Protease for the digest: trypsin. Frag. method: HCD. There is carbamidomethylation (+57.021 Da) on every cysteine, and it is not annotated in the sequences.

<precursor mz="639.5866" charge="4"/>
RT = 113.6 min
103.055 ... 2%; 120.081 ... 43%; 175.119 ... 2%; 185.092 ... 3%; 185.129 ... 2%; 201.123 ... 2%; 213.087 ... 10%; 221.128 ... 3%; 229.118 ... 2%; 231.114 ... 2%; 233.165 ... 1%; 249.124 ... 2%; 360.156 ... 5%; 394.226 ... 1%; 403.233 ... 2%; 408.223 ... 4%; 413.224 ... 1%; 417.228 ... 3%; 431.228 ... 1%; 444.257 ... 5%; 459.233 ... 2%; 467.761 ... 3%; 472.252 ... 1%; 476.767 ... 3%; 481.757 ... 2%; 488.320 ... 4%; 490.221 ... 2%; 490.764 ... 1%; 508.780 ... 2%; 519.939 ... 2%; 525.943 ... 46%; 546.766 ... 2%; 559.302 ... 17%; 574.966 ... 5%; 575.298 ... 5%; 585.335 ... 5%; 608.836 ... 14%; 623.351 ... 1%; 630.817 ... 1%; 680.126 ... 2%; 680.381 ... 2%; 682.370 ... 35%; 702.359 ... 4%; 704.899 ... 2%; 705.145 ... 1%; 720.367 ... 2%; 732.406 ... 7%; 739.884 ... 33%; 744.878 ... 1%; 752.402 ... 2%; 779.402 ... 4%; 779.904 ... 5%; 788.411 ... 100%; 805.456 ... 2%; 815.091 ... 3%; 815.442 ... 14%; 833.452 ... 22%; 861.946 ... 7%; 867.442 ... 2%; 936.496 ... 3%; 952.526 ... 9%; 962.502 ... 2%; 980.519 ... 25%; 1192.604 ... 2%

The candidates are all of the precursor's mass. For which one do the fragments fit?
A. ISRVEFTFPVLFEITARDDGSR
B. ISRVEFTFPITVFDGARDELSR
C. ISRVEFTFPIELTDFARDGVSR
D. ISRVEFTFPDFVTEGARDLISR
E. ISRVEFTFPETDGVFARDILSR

Choice D, ISRVEFTFPDFVTEGARDLISR. Matched b and y fragment ions: 13 for A, 13 for B, 13 for C, 20 for D and 14 for E.

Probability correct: 99%
Peak labels: 175.119 [y1], 488.320 [y4], 444.257 [y8^2+], 508.780 [y9^2+], 559.302 [y10^2+], 608.836 [y11^2+], 682.370 [y12^2+], 739.884 [y13^2+], 788.411 [y14^2+], 525.943 [y14^3+], 861.946 [y15^2+], 574.966 [y15^3+], 201.123 [b2], 585.335 [b5], 732.406 [b6], 833.452 [b7], 417.228 [b7^2+], 980.519 [b8], 490.764 [b8^2+], 1192.604 [b10], 779.402 [y14-H2O^2+], 779.904 [y14-NH3^2+], 815.442 [b7-H2O], 408.223 [b7-H2O^2+], 962.502 [b8-H2O], 481.757 [b8-H2O^2+], 805.456 [a7], 952.526 [a8], 185.092 [int PD-CO], 213.087 [int PD], 221.128 [int FT-CO], 229.118 [int VE], 231.114 [int FT-H2O], 249.124 [int FT], 360.156 [int FPD], 472.252 [int SRVE], 120.081 [imm. F], 575.298 [y15^3+ 13C]